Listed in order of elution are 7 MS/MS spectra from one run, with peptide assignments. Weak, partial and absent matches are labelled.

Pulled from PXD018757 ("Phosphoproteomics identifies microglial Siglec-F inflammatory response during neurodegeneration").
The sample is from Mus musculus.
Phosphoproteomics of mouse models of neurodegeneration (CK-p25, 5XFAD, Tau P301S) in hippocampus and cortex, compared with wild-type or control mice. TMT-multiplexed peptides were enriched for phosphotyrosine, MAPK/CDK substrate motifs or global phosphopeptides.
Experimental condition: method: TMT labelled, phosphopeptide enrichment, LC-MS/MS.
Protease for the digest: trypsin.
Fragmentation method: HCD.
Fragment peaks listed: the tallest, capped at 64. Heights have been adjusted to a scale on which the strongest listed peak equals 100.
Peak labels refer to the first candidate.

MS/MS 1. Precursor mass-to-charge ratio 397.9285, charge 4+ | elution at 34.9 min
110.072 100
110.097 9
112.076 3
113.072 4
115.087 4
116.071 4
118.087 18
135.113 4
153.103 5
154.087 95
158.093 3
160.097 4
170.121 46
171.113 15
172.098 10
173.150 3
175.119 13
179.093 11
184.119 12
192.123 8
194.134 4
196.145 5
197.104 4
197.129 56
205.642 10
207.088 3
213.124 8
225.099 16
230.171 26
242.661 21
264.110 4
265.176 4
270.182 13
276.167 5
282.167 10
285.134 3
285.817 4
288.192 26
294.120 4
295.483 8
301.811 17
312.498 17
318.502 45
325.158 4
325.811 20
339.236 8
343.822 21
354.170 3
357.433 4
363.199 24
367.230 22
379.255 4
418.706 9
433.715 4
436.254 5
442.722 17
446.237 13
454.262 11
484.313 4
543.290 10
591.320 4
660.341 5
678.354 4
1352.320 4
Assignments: imm H 110.07; y1-NH3 158.09; y1 175.12; b1^2 184.12; cleaved tag 230.17; y2 276.17; a1 339.24; y3 363.20; b1 367.23; b2-H2O 436.25; b6-H3PO4^2 442.72; y4-CH4SO 446.24; b2 454.26; y5-CH4SO 543.29; b3 591.32; b4-H2O 660.34; b4 678.35
First choice: [TMT6plex]-HSHSHS[Phospho]PM[Oxidation]STR - fairly confident, 95%

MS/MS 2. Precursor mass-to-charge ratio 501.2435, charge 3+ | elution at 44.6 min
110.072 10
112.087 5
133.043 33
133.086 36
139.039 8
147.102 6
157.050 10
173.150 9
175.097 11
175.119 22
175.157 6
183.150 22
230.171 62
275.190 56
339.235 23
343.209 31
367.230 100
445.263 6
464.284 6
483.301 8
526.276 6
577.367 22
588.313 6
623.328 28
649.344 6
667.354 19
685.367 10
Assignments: imm H 110.07; imm R-NH3 112.09; imm C(cam) 133.04; y1 175.12; cleaved tag 230.17; a1 339.24; y3 343.21; b1 367.23; b2 464.28; b3 577.37; y7-H3PO4 667.35
First choice: [TMT6plex]-HPLC[Carbamidomethyl]PGTS[Phospho]PAR - fairly confident, 85% / [TMT6plex]-HPLC[Carbamidomethyl]PGT[Phospho]SPAR - doubtful, 15%
The site of the modification is ambiguous.

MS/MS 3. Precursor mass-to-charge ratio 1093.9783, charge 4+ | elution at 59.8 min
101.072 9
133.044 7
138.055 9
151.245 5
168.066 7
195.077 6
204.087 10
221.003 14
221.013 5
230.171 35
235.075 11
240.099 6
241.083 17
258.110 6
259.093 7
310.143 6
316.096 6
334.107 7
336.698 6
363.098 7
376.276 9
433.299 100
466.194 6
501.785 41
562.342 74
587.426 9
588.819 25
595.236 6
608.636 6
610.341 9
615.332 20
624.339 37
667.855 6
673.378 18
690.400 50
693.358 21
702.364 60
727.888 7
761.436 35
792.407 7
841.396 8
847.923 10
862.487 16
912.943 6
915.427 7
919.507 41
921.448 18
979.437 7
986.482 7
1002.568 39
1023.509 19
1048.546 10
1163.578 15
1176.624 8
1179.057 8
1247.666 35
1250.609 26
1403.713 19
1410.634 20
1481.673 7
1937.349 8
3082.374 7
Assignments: imm Q 101.07; imm C(cam) 133.04; cleaved tag 230.17; int M[Oxidation]S 235.08; int EQ-H2O 240.10; int EE-H2O 241.08; int EQ 258.11; int EE 259.09; int GEM[Oxidation]-H2O 316.10; int GEM[Oxidation] 334.11; y4-H2O^2 336.70; int C[Carbamidomethyl]SD 363.10; y1 376.28; y2 433.30; b6^2 501.79; y3 562.34; b1 587.43; b8^2 588.82; b9-H2O^2 615.33; b9^2 624.34; b10^2 667.86; y4-NH3 673.38; y4 690.40; b11-H3PO4^2 702.36; y5 761.44; b13-H2O^2 841.40; y6 862.49; y7 919.51; b15^2 979.44; b6 1002.57; y8 1048.55; y9 1163.58; b8 1176.62; b9 1247.67; y10 1250.61; b11-H3PO4 1403.71; y11 1410.63; y12 1481.67
First choice: [TMT6plex]-K[TMT6plex]EGGGDSSASS[Phospho]PTEEEQEQGEM[Oxidation]SAC[Carbamidomethyl]SDEGTAQEGK[TMT6plex] - fairly confident, 90% / [TMT6plex]-K[TMT6plex]EGGGDSSAS[Phospho]SPTEEEQEQGEM[Oxidation]SAC[Carbamidomethyl]SDEGTAQEGK[TMT6plex] - doubtful, 5%
The site of the modification is ambiguous.

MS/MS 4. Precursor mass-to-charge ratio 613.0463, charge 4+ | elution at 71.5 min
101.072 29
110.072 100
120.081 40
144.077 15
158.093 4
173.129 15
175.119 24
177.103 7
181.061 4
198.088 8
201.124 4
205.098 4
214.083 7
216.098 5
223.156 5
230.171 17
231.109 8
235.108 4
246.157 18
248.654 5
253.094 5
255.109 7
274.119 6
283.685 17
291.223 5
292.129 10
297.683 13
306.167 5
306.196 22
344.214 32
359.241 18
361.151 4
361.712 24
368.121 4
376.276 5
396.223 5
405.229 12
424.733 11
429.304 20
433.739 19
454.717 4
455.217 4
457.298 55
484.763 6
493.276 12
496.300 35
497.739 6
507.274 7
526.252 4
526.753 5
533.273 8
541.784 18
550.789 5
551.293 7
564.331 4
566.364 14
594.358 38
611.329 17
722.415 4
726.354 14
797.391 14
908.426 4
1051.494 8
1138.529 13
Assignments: imm Q 101.07; imm H 110.07; imm F 120.08; y1-NH3 158.09; int SL-CO 173.13; y1 175.12; int GF-CO 177.10; int QS-H2O 198.09; int SL 201.12; int GF 205.10; int QS 216.10; cleaved tag 230.17; int FS 235.11; y2 246.16; y4^2 248.65; int DH 253.09; int SGF-H2O 274.12; int SGF 292.13; b3^2 297.68; y5^2 306.17; b1 344.21; y3 359.24; b4^2 361.71; int DDH 368.12; b5-H2O^2 396.22; b5^2 405.23; b6-H2O^2 424.73; a2 429.30; b6^2 433.74; y8-NH3^2 454.72; y8-NH3^2 iso1 455.22; b2 457.30; y4 496.30; y9-H3PO4^2 497.74; b7^2 507.27; y10-H3PO4^2 526.25; b8-H2O^2 541.78; b8^2 550.79; a3 566.36; b3 594.36; y5 611.33; b4 722.42; y6 726.35; y7 797.39; y8-NH3 908.43; y10-H3PO4 1051.49; y11-H3PO4 1138.53
First choice: [TMT6plex]-NLHQSGFSLSGS[Phospho]QADDHIAR - confident, 98%

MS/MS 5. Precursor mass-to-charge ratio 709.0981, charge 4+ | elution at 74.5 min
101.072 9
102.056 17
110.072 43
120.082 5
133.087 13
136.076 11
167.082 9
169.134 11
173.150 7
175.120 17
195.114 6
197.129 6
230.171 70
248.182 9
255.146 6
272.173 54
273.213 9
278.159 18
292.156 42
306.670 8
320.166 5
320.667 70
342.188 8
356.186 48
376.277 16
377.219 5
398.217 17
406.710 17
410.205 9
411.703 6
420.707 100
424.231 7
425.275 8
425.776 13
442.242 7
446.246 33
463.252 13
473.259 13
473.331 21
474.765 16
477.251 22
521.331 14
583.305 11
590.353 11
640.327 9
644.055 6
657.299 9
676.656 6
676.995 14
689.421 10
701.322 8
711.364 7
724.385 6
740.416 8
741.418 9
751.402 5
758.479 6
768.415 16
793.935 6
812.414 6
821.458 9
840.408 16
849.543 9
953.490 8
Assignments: imm E 102.06; imm H 110.07; imm Y 136.08; int PV-CO 169.13; y1 175.12; int PV 197.13; cleaved tag 230.17; y2-NH3 255.15; y2 272.17; b3^2 292.16; b4^2 320.67; b5^2 356.19; b6-H2O^2 411.70; b6^2 420.71; y4-H3PO4 442.24; b2 446.25; b7^2 477.25; int YK[TMT6plex] 521.33; b3 583.31; b4 640.33; y7-H3PO4 701.32; b5 711.36; a6 812.41; b11-H3PO4^2 821.46; b6 840.41; b7 953.49
First choice: [TMT6plex]-TDHGAEIVYK[TMT6plex]S[Phospho]PVVSGDTS[Phospho]PR - leaning, 75% / [TMT6plex]-TDHGAEIVYK[TMT6plex]S[Phospho]PVVSGDT[Phospho]SPR - doubtful, 5% / [TMT6plex]-TDHGAEIVY[Phospho]K[TMT6plex]SPVVSGDTS[Phospho]PR - doubtful, 5% / [TMT6plex]-TDHGAEIVYK[TMT6plex]S[Phospho]PVVS[Phospho]GDTSPR - doubtful, 5%
The site of the modification is ambiguous.

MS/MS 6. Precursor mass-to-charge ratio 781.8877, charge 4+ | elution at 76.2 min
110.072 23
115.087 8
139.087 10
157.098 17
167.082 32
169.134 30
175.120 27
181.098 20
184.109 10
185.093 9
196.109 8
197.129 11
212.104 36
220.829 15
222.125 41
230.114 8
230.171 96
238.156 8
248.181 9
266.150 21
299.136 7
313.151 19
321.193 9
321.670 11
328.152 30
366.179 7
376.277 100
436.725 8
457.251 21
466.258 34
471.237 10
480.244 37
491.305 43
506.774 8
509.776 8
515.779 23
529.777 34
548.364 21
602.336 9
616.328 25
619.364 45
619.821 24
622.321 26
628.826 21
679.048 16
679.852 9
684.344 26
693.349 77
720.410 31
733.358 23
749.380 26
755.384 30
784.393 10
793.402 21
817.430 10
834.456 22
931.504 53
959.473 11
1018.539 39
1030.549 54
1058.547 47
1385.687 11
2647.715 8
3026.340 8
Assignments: int SP-CO 157.10; int SP-H2O 167.08; int VP-CO 169.13; int PN-CO 184.11; int SP 185.09; int VP 197.13; int PN 212.10; int TQ 230.11; cleaved tag 230.17; int SPN 299.14; int PNT 313.15; int PTE 328.15; y1 376.28; b6^2 436.73; y6-H2O^2 457.25; y6^2 466.26; b7-H2O^2 471.24; b7^2 480.24; y2 491.31; y7^2 509.78; b8^2 529.78; y3-NH3 602.34; b3 616.33; y3 619.36; b10-H2O^2 619.82; b10^2 628.83; b11-H2O^2 684.34; b11^2 693.35; y4 720.41; b13^2 793.40; y5-NH3 817.43; y5 834.46; y6 931.50; b7 959.47; y7 1018.54; a8 1030.55; b8 1058.55; b11 1385.69
First choice: [TMT6plex]-RDDGQASVPTEISGTS[Phospho]PVSPNTQDK[TMT6plex] - fairly confident, 85% / [TMT6plex]-RDDGQASVPTEISGT[Phospho]SPVSPNTQDK[TMT6plex] - doubtful, 10%
The site of the modification is ambiguous.

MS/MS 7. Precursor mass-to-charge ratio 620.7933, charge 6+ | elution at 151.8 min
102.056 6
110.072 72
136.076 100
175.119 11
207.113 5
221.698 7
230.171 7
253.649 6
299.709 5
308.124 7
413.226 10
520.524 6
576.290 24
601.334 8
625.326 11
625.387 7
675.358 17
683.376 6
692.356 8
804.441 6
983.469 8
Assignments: imm E 102.06; imm H 110.07; imm Y 136.08; y1 175.12; cleaved tag 230.17; int YSG 308.12; y3 413.23; y4 576.29; b4 625.39; y5 675.36; b10-H3PO4^2 683.38; b12-H3PO4^2 804.44
First choice: [TMT6plex]-ALPNHLHFHS[Phospho]LEHEEAM[Oxidation]NAAYSGYVYTHR - tentative, 40% / [TMT6plex]-ALPNHLHFHSLEHEEAM[Oxidation]NAAY[Phospho]SGYVYTHR - doubtful, 25% / [TMT6plex]-ALPNHLHFHSLEHEEAM[Oxidation]NAAYS[Phospho]GYVYTHR - doubtful, 15% / [TMT6plex]-ALPNHLHFHSLEHEEAM[Oxidation]NAAYSGY[Phospho]VYTHR - doubtful, 5%
The site of the modification is ambiguous.